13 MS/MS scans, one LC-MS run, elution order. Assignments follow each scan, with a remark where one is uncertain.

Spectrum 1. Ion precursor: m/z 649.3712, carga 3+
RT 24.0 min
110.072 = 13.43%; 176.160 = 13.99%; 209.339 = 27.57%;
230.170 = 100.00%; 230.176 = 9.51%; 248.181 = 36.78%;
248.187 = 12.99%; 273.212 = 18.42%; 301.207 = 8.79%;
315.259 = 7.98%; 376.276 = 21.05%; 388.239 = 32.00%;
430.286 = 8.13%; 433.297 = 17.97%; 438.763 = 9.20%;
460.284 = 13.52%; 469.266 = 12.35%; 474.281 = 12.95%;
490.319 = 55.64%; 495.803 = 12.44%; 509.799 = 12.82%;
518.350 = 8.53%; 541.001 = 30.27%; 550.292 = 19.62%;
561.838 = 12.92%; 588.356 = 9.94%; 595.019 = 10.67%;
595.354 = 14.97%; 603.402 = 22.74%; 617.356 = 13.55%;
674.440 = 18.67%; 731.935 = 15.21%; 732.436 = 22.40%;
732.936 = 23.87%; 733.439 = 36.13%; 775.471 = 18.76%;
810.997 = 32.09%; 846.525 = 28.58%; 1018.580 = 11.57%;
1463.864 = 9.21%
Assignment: (tmt)-GEGGNGLLAAMQGAIK(tmt) selected as M+1, possible
Matched peaks: 230.170 cleaved tag, 376.276 y1, 388.239 a2, 438.763 y6 2+, 474.281 y7 2+, 509.799 y8 2+

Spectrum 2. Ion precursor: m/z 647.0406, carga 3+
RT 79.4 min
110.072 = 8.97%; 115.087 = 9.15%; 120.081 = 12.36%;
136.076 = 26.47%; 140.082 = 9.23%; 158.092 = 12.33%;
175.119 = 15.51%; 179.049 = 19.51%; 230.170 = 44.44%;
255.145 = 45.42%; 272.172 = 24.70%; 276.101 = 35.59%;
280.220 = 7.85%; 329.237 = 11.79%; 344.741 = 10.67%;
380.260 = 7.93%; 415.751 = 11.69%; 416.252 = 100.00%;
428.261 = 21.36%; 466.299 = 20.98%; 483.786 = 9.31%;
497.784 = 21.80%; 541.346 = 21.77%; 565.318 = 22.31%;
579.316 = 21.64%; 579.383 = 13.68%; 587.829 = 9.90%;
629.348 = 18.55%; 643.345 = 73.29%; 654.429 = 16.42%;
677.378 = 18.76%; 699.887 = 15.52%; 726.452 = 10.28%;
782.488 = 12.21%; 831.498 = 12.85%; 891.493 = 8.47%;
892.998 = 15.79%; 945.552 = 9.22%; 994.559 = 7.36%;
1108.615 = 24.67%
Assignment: (tmt)-K(tmt)EDYYQILGVPR, confident
Intensity explained: 64%
From protein: DnaJ homolog subfamily A member 3, mitochondrial (DNAJA3, Q96EY1)
Location: 91-102
Specificity: one end was not made by the enzyme
Stretches of unproven order: K1-D3, G9-V10
Matched peaks: 136.076 imm(Y), 158.092 y1-NH3, 175.119 y1, 230.170 cleaved tag, 255.145 y2-NH3, 272.172 y2, 416.252 b3 2+, 428.261 y4, 497.784 b4 2+, 541.346 y5, 579.316 b5 2+, 643.345 b6 2+, 654.429 y6, 699.887 b7 2+, 782.488 y7, 831.498 b3, 945.552 y8, 994.559 b4, 1108.615 y9

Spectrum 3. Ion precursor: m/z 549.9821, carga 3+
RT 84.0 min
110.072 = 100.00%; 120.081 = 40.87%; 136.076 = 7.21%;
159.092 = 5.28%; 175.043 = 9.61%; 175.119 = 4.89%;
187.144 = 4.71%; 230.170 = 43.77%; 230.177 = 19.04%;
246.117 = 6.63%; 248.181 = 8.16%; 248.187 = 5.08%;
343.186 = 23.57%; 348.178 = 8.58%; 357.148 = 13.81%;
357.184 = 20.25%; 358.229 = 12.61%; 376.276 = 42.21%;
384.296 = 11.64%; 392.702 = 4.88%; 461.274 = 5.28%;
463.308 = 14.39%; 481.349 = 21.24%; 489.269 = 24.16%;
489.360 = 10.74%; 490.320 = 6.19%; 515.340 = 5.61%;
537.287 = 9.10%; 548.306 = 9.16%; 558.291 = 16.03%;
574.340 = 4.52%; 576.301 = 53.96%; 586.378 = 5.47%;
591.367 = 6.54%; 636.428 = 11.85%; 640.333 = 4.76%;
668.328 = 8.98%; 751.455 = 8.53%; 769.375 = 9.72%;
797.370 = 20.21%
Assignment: (tmt)-GAMSHALN(deam)FIK(tmt), confident
Intensity explained: 64%
From protein: Villin-1 (VIL1, P09327)
Location: 310-320
Stretches of unproven order: G1-A2
Matched peaks: 110.072 imm(H), 120.081 imm(F), 230.170 cleaved tag, 348.178 b5-H2O 2+, 357.184 b5 2+, 358.229 b2, 376.276 y1, 392.702 b6 2+, 461.274 a3, 489.269 b3, 489.360 y2, 548.306 a4, 558.291 b4-H2O, 576.301 b4, 636.428 y3, 751.455 y4

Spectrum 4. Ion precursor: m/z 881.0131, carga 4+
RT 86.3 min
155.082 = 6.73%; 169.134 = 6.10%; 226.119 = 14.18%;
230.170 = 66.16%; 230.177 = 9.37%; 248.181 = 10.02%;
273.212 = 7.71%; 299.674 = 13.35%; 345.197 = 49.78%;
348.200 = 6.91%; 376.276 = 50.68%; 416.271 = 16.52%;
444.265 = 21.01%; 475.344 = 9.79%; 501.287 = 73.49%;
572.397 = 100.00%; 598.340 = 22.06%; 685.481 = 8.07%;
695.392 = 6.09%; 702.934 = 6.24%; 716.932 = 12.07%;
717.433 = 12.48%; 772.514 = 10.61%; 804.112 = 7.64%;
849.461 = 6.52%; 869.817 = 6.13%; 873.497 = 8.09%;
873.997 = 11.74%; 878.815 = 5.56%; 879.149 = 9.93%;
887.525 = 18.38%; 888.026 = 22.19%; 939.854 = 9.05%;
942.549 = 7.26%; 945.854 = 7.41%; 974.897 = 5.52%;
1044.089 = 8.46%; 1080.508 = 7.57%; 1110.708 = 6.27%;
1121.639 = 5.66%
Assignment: (tmt)-DVGPPPPVSK(tmt)PSEPRPSPEPQISIPVK(tmt) selected as M+2, confident
Intensity explained: 82%
From protein: Pyruvate dehydrogenase protein X component, mitochondrial (PDHX, O00330)
Location: 146-172
Stretches of unproven order: P6-K10, P11-E13, P14-E19, P20-Q21
Matched peaks: 155.082 int. GP, 226.119 int. PQ, 230.170 cleaved tag, 345.197 b1, 376.276 y1, 416.271 a2, 444.265 b2, 475.344 y2, 501.287 b3, 572.397 y3, 598.340 b4, 685.481 y4, 695.392 b5, 716.932 b10 2+, 717.433 b10 2+ 13C, 772.514 y5, 873.497 b13 2+, 873.997 b13 2+ 13C, 878.815 b21 3+, 879.149 b21 3+ 13C, 887.525 y14 2+, 888.026 y14 2+ 13C, 1044.089 y17 2+, 1110.708 y8

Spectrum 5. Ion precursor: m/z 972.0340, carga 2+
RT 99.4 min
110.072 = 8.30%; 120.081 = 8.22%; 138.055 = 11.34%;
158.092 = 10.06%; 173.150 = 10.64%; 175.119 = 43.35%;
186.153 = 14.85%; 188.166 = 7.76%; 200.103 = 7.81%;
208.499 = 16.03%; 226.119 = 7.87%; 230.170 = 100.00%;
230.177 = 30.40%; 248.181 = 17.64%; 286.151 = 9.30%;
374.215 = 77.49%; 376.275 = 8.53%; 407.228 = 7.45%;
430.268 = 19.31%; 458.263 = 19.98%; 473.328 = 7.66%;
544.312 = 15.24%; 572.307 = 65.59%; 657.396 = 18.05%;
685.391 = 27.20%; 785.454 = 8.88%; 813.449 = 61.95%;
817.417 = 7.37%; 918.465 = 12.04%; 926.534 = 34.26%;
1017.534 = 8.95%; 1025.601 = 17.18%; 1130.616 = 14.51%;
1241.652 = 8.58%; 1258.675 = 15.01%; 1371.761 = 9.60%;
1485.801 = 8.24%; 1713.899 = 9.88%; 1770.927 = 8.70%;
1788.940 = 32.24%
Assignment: (tmt)-PMNIQLVTSQIDAQR, confident
Intensity explained: 75%
From protein: THO complex subunit 4 (ALYREF, Q86V81)
Location: 175-189
Stretches of unproven order: P1-M2, S9-D12, A13-Q14
Matched peaks: 158.092 y1-NH3, 175.119 y1, 200.103 int. AQ, 230.170 cleaved tag, 286.151 y2-NH3, 374.215 y3, 430.268 a2, 458.263 b2, 544.312 a3, 572.307 b3, 657.396 a4, 685.391 b4, 785.454 a5, 813.449 b5, 817.417 y7, 918.465 y8, 926.534 b6, 1017.534 y9, 1025.601 b7, 1130.616 y10, 1241.652 y11-NH3, 1258.675 y11, 1371.761 y12, 1485.801 y13

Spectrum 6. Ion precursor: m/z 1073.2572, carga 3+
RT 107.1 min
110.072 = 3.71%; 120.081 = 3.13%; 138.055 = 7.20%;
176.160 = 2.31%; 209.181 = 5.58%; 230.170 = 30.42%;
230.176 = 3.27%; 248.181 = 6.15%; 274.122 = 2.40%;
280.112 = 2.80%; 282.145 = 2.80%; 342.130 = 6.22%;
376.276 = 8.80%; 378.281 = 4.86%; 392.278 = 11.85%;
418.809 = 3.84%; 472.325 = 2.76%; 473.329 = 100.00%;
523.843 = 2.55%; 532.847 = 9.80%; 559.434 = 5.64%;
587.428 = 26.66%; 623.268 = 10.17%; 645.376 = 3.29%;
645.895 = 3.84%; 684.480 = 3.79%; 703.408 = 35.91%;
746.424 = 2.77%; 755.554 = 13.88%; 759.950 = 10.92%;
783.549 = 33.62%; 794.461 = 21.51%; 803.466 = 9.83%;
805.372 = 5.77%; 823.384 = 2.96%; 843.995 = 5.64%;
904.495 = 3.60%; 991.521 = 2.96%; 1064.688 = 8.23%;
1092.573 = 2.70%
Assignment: (tmt)-K(tmt)PVPPSPEDLSVIC(cam)FTSGTTGDPK(tmt) selected as M+1, confident
Intensity explained: 88%
From protein: Long-chain-fatty-acid--CoA ligase 5 (ACSL5, Q9ULC5)
Location: 246-269
Stretches of unproven order: P4-S6, P7-E8, V12-F15, G18-T19, G21-D22
Matched peaks: 120.081 imm(F), 230.170 cleaved tag, 274.122 int. IC(cam), 282.145 int. PPS, 342.130 int. PED, 376.276 y1, 392.278 b3 2+, 473.329 y2, 523.843 b6-H2O 2+, 532.847 b6 2+, 559.434 a1, 587.428 b1, 623.268 int. PPSPED, 645.376 y4, 645.895 b8 2+, 684.480 b2, 703.408 b9 2+, 746.424 y5, 755.554 a3, 759.950 b10 2+, 783.549 b3, 794.461 b11-H2O 2+, 803.466 b11 2+, 843.995 b12-H2O 2+, 904.495 y7, 991.521 y8, 1064.688 b6, 1092.573 y9

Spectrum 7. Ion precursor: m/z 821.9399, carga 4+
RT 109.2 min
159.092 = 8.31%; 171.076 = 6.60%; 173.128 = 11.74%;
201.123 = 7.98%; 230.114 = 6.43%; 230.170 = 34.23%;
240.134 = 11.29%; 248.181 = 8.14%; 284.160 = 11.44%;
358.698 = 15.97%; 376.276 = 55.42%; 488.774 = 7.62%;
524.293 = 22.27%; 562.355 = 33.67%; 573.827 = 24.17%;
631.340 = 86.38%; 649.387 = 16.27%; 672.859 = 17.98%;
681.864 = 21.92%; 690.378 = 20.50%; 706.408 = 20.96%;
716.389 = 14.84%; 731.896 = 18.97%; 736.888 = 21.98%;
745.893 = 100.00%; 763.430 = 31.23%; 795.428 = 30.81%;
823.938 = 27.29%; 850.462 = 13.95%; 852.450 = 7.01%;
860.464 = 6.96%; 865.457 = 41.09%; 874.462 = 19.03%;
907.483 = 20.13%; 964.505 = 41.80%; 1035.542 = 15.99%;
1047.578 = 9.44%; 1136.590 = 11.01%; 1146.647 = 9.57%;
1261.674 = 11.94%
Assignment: (tmt)-SRQDLFAVDTQVGTVTSLTAGGSGGSWK(tmt) selected as M+1, confident
Intensity explained: 90%
From protein: Acylamino-acid-releasing enzyme (APEH, P13798)
Location: 384-411
Stretches of unproven order: S1-D4, L5-F6, V15-L18
Matched peaks: 159.092 imm(W), 173.128 int. TV-CO, 201.123 int. TV, 230.114 int. TQ, 230.170 cleaved tag, 358.698 b4 2+, 376.276 y1, 488.774 b6 2+, 524.293 b7 2+, 562.355 y2, 573.827 b8 2+, 631.340 b9 2+, 649.387 y3, 672.859 b10-H2O 2+, 681.864 b10 2+, 706.408 y4, 716.389 b4, 736.888 b11-H2O 2+, 745.893 b11 2+, 763.430 y5, 795.428 b12 2+, 823.938 b13 2+, 850.462 y6, 865.457 b14-H2O 2+, 874.462 b14 2+, 907.483 y7, 964.505 y8, 1035.542 y9, 1047.578 b7, 1136.590 y10, 1146.647 b8, 1261.674 b9

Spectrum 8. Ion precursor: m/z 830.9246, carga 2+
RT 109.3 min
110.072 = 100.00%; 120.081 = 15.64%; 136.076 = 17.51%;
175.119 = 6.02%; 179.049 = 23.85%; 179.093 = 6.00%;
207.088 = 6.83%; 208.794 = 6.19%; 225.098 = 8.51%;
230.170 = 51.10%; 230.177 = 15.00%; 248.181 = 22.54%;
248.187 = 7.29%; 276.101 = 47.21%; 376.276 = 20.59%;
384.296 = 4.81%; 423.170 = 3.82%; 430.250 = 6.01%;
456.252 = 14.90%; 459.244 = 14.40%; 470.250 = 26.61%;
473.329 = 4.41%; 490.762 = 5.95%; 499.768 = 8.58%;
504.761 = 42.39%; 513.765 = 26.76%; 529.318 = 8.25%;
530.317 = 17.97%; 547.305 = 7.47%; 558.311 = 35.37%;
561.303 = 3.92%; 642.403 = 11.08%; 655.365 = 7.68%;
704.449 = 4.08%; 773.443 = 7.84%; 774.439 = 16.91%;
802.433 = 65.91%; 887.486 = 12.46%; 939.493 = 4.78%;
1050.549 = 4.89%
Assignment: (tmt)-DNVPFHSLVFPC(cam), confident
Intensity explained: 72%
From protein: Methionine--tRNA ligase, cytoplasmic (MARS1, P56192)
Location: 555-566
Specificity: one end was not made by the enzyme
Stretches of unproven order: D1-N2, L8-V9
Matched peaks: 110.072 imm(H), 120.081 imm(F), 179.049 y1, 207.088 int. HS-H2O, 225.098 int. HS, 230.170 cleaved tag, 276.101 y2, 423.170 y3, 459.244 b2, 470.250 b6 2+, 504.761 b7-H2O 2+, 513.765 b7 2+, 530.317 a3, 558.311 b3, 561.303 b8-H2O 2+, 655.365 b4, 774.439 a5, 802.433 b5, 939.493 b6

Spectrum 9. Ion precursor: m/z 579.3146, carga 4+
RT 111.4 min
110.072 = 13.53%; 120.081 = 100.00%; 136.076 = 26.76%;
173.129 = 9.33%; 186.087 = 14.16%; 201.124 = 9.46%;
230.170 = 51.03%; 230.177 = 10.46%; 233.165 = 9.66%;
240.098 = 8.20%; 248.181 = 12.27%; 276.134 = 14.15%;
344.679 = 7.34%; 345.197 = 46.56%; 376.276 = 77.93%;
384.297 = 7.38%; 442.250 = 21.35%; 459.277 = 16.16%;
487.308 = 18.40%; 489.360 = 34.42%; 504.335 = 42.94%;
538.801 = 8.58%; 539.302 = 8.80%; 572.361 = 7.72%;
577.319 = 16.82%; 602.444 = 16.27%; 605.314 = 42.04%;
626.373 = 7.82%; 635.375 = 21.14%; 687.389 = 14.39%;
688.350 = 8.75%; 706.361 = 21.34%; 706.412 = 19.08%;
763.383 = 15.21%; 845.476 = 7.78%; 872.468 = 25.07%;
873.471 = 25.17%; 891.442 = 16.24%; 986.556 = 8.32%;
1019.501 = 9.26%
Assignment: (tmt)-DPYTGQQISLFQAMQK(tmt) selected as M+1, confident
Intensity explained: 72%
Stretches of unproven order: I8-Q12
Matched peaks: 120.081 imm(F), 136.076 imm(Y), 173.129 int. IS-CO, 186.087 int. GQ, 201.124 int. IS, 230.170 cleaved tag, 276.134 int. FQ, 345.197 b1, 376.276 y1, 442.250 b2, 487.308 y2-NH3, 504.335 y2, 539.302 y7-NH3 2+, 577.319 a3, 605.314 b3, 635.375 y3, 688.350 b4-H2O, 706.361 b4, 706.412 y4, 763.383 b5, 891.442 b6, 1019.501 b7

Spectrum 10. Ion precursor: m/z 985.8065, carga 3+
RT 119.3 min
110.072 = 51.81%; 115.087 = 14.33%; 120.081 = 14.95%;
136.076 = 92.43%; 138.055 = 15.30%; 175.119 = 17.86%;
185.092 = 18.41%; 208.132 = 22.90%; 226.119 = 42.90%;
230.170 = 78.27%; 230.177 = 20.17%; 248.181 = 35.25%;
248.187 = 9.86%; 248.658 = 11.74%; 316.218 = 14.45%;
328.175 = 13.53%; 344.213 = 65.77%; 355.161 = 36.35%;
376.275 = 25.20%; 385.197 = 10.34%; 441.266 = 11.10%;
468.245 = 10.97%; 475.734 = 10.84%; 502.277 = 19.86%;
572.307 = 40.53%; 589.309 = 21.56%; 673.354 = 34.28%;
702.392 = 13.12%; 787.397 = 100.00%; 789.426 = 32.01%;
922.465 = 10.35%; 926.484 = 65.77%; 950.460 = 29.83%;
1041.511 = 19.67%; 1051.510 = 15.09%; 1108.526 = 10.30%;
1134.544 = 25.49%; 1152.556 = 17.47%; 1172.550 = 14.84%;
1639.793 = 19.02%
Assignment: (tmt)-NPMTNYTTVPQELM(ox)DHSISPFMR selected as M+1, likely; alternatively (tmt)-NPMTNYTTVPQELMDHSISPFM(ox)R selected as M+1, unlikely
From protein: Sulfotransferase 1A3 (SULT1A3, P0DMM9)
Location: 235-257
Matched peaks (first sequence): 110.072 imm(H), 120.081 imm(F), 136.076 imm(Y), 175.119 y1, 185.092 int. SP, 226.119 int. PQ, 230.170 cleaved tag, 316.218 a1, 344.213 b1, 355.161 int. PQE, 441.266 b2, 468.245 int. PQEL, 572.307 b3, 673.354 b4, 787.397 b5, 922.465 a6, 950.460 b6, 1051.510 b7, 1134.544 b8-H2O, 1152.556 b8, 1172.550 y10-CH4SO, 1639.793 y14-CH4SO

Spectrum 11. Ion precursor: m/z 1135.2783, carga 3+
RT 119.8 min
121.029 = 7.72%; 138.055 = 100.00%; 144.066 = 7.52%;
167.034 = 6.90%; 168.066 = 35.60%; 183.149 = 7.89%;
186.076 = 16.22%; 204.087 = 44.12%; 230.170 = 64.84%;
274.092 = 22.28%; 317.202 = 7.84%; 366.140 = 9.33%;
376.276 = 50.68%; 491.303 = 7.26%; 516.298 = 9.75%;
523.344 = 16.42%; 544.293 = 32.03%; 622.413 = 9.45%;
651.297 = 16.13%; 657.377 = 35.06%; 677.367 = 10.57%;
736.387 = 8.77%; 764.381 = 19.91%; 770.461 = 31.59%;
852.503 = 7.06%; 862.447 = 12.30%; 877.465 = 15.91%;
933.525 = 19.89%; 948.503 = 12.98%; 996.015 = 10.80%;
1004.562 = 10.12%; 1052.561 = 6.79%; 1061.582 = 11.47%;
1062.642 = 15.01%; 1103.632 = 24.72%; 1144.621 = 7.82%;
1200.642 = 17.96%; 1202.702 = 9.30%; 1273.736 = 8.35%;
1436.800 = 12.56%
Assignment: (tmt)-SSC(cam)SLIAFNSDRPGVLGIVPLQGQGEDK(tmt) selected as M+1, probable
Intensity explained: 34%
From protein: Coronin-7 (CORO7, P57737)
Location: 40-67
Stretches of unproven order: S2-S4, F8-G17, P20-Q22, G23-Q24, G25-E26
Matched peaks: 230.170 cleaved tag, 317.202 b1, 376.276 y1, 491.303 y2, 651.297 b4, 677.367 y4, 736.387 a5, 764.381 b5, 862.447 y6, 877.465 b6, 948.503 b7, 996.015 b17 2+, 1052.561 b18 2+, 1200.642 y9

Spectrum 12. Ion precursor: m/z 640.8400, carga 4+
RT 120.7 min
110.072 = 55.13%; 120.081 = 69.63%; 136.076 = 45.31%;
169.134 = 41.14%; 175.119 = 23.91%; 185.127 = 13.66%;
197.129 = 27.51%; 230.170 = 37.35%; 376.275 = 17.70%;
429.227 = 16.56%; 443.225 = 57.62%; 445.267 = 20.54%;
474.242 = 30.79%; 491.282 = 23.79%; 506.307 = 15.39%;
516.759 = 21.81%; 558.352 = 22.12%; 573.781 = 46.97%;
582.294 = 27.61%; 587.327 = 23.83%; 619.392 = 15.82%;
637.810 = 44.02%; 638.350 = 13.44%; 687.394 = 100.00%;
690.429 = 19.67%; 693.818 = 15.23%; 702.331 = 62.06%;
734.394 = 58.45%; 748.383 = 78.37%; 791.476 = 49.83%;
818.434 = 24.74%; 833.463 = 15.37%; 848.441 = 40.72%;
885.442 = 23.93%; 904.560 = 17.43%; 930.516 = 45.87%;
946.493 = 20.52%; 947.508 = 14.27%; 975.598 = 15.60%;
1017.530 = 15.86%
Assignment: (tmt)-NFAADHFNQEILPVFLNANR selected as M+1, confident
Intensity explained: 60%
From protein: Aspartate--tRNA ligase, mitochondrial (DARS2, Q6PI48)
Location: 389-408
Stretches of unproven order: N1-F2, A3-D5, N17-N19
Matched peaks: 110.072 imm(H), 120.081 imm(F), 169.134 int. PV-CO, 175.119 y1, 197.129 int. PV, 230.170 cleaved tag, 443.225 b6 2+, 474.242 y4, 491.282 b2, 516.759 b7 2+, 573.781 b8 2+, 587.327 y5, 637.810 b9 2+, 693.818 b10-NH3 2+, 702.331 b10 2+, 734.394 y6, 748.383 b5, 833.463 y7, 885.442 b6, 930.516 y8

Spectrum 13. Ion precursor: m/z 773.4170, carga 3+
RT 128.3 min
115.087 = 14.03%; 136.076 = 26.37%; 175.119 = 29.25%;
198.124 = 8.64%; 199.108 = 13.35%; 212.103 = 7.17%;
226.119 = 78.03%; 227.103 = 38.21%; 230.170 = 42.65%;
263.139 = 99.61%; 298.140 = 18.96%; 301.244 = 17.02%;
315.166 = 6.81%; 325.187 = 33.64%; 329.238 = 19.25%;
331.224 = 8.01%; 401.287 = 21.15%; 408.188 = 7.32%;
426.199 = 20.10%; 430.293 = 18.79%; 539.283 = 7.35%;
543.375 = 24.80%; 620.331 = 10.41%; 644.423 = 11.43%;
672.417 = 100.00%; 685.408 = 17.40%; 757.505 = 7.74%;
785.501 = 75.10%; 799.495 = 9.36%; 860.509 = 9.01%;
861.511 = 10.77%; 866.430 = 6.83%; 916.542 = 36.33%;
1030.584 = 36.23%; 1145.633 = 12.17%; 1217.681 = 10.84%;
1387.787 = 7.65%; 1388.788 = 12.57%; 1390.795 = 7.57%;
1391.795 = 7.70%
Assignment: (tmt)-TVLELMNPEAQLPQVYPF, confident
Intensity explained: 75%
From protein: Ras GTPase-activating-like protein IQGAP1 (IQGAP1, P46940)
Location: 407-424
Specificity: one end was not made by the enzyme
Stretches of unproven order: P8-V15, P17-F18
Matched peaks: 136.076 imm(Y), 198.124 int. PQ-CO, 199.108 int. PE-CO, 212.103 int. NP, 226.119 int. PQ, 227.103 int. PE, 230.170 cleaved tag, 263.139 y2, 298.140 int. PEA, 325.187 int. PQV, 331.224 b1, 426.199 y3, 430.293 b2, 539.283 int. PEAQL, 543.375 b3, 644.423 a4, 672.417 b4, 757.505 a5, 785.501 b5, 916.542 b6, 1030.584 b7

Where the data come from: Material from Homo sapiens was analysed. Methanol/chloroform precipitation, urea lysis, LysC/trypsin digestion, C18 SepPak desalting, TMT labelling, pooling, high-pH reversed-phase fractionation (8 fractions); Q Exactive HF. Recorded for this sample: run type: fraction series; material: cells; fraction: 6. Peptides were produced with trypsin as the protease. Tandem mass spectra were obtained on Q Exactive HF by means of HCD fragmentation.